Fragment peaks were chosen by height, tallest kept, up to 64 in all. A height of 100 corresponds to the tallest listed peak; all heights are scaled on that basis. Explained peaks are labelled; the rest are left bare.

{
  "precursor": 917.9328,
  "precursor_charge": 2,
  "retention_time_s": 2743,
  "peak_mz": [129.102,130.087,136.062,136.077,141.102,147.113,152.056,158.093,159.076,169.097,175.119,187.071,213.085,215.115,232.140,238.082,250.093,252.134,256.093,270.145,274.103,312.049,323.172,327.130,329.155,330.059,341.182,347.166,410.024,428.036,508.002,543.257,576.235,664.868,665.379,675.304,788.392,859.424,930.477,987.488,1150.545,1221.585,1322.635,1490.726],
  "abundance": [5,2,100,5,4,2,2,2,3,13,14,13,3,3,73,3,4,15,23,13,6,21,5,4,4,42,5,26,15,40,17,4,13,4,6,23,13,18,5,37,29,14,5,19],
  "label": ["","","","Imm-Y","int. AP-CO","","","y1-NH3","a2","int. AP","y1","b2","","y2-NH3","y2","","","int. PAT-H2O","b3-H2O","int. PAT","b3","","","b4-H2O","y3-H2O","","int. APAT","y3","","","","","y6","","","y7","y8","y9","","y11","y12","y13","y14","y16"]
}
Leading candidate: GESAPATAYGAAIVGGDN[+0.9840]GR
Conf.: 99%
PTMs: deamidation on N18 | Explained intensity: 59% | Stretches of unproven order: G1-E2, P5-A6, G10-A11, G15-D17

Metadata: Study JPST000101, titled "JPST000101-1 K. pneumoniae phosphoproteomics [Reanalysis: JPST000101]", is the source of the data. The biological source of the sample is Klebsiella pneumoniae. Recorded for this sample: extract: phosphopeptide enrichment. Proteolytic enzyme: trypsin. The spectra were recorded on TripleTOF 5600.